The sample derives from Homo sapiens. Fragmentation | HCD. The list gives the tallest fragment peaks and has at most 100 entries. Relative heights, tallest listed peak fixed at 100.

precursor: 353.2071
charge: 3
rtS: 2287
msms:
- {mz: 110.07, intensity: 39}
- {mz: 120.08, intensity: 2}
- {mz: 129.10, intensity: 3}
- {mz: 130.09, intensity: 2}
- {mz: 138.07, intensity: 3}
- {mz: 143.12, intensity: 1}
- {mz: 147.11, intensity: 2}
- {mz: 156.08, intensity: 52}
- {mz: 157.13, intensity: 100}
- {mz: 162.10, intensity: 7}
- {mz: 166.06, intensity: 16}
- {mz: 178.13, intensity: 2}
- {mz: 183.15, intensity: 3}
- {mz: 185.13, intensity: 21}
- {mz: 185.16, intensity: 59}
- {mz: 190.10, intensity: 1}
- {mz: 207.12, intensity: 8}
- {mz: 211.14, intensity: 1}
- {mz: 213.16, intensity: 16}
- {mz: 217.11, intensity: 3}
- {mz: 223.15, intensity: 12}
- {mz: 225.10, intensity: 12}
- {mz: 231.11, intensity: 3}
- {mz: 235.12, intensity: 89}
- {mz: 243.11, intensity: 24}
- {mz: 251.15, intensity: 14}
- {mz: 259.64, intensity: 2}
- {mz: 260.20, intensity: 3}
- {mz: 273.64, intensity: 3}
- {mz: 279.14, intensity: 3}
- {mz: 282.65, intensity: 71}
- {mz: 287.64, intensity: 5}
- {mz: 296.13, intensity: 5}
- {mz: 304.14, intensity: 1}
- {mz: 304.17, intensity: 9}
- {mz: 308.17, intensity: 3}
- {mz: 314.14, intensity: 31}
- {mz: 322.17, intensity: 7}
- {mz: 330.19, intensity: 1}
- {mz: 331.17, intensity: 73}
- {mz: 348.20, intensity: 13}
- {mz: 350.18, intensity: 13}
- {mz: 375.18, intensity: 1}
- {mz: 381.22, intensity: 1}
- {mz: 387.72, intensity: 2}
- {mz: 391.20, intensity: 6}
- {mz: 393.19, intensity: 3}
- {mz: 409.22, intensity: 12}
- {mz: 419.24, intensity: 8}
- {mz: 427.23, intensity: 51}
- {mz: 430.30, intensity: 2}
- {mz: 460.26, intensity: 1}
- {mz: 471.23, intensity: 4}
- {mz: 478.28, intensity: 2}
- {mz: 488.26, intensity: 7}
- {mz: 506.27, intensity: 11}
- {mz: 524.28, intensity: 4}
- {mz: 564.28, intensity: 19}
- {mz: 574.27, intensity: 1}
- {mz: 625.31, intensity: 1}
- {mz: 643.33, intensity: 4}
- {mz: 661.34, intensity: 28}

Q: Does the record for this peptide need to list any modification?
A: No, none.

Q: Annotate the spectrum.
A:
immonium H: 110.07
y1-H2O: 138.07
y1: 156.08
a2: 157.13
internal-LP-CO: 183.15
b2: 185.13
internal-LV-CO: 185.16
internal-PH-CO: 207.12
internal-LP: 211.14
internal-LV: 213.16
internal-HI-CO: 223.15
y2-H2O: 225.10
internal-PH: 235.12
y2: 243.11
internal-HI: 251.15
y5-H2O^2: 273.64
y5^2: 282.65
y3-H2O: 296.13
y3: 314.14
y6-H2O^2: 322.17
y6^2: 331.17
internal-LPH: 348.20
y7^2: 387.72
y4-H2O: 409.22
internal-PHIA: 419.24
y4: 427.23
internal-PHIAS: 506.27
y5: 564.28
y6-H2O: 643.33
y6: 661.34

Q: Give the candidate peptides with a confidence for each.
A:
1) ALVLPHIASH, probability 99%

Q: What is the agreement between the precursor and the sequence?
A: We calculate m/z 353.2099, so the error is -8.1 ppm.

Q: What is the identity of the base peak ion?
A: That's a2 at m/z 157.13, in other words the first 2 residues (AL), charge 1+, minus CO.

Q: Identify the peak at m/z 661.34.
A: m/z 661.34, ion y6, the last 6 residues (PHIASH), charge 1+.